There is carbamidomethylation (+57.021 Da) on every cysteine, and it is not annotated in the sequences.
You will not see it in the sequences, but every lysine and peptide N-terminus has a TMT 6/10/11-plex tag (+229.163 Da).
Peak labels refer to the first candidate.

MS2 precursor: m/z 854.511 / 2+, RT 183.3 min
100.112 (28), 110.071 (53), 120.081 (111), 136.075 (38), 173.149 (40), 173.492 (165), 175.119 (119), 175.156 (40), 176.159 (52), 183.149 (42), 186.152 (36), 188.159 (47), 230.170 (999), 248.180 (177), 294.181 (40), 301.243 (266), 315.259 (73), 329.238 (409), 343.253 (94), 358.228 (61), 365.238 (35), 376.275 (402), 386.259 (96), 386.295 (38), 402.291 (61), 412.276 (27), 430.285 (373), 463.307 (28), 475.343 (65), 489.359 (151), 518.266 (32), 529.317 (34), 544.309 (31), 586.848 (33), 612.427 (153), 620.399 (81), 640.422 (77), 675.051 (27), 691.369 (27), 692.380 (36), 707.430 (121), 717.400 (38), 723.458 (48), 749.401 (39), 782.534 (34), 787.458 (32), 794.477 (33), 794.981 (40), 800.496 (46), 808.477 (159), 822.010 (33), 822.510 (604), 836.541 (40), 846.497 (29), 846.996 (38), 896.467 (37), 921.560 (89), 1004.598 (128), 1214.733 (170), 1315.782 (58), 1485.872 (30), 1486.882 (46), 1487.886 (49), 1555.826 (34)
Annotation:
mz,ion
230.170,tag ion
301.243,a1
329.238,b1
376.275,y1
402.291,a2
412.276,b2-H2O
430.285,b2
489.359,y2
612.427,a4
620.399,y3
640.422,b4
707.430,y4
723.458,b5-CH4SO
787.458,b5
808.477,y5
822.510,p-CH4SO 2+
836.541,b6-CH4SO
921.560,y6
1004.598,y7-CH4SO
1214.733,y9-CH4SO
1315.782,y10-CH4SO
Candidate sequences:
  VTPIM(+15.99)ITSMLK (0.99)
Modifications: oxidation on M5; Chemical formula: C71[13C]8H140N14[15N]2O20S2; Monoisotopic mass: 1707.0080 Da; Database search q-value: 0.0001; Residues the ladder does not order: P3-I4

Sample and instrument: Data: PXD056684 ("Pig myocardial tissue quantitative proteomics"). Sample species: Sus scrofa domesticus. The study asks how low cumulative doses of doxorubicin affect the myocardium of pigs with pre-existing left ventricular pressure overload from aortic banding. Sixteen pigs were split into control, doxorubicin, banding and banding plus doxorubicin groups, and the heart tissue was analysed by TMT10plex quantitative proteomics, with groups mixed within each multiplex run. Experimental condition: strain: Large White; material: myocardial tissue. Digestion enzyme: trypsin. The peptide ions were fragmented by HCD; the mass spectrometer was Orbitrap Fusion.